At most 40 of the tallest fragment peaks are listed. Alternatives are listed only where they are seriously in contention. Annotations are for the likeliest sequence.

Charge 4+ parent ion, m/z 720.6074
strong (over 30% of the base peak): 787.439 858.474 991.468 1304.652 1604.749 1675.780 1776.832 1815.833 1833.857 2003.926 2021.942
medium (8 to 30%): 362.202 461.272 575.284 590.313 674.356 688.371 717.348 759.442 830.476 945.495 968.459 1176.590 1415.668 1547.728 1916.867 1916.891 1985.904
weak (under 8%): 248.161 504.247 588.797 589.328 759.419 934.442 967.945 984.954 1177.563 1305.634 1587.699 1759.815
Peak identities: y2 (248.161), y3 (362.202), y4 (461.272), y5 (590.313), y8 (934.442), y9 (991.468), y11 (1176.590), y11²⁺ (588.797), y13 (1304.652), y14²⁺ (717.348), y15 (1547.728), y16 (1604.749), y17 (1675.780), y18 (1776.832), y19 (1833.857), y20²⁺ (967.945), y21 (2021.942), b6 (674.356), b7 (787.439), b8 (858.474), b9 (945.495), y14-H2O (1415.668), y18-NH3 (1759.815), y19-H2O (1815.833), y20-H2O (1916.891), y21-H2O (2003.926), a7 (759.442), a8 (830.476), int. LKDM(ox) (504.247)
Call: VALKDM(ox)LASTGTAGNEGAGKGSQEEVNTK - firm, 99%
Modifications: oxidation on M6
Mass error: +0.9 ppm
Cleavages seen: 18 of 28
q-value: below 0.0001
Species: Sordaria macrospora

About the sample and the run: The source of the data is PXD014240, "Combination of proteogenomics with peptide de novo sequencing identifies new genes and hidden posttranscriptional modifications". The sample is from Sordaria macrospora. Sample details: strain: R19027 (wild type); genotype: wild type; genome: PRJNA391581; material: mycelium; time: 7 days; medium: BMM liquid medium; method: trypsin digestion, pH 8. Enzyme: trypsin.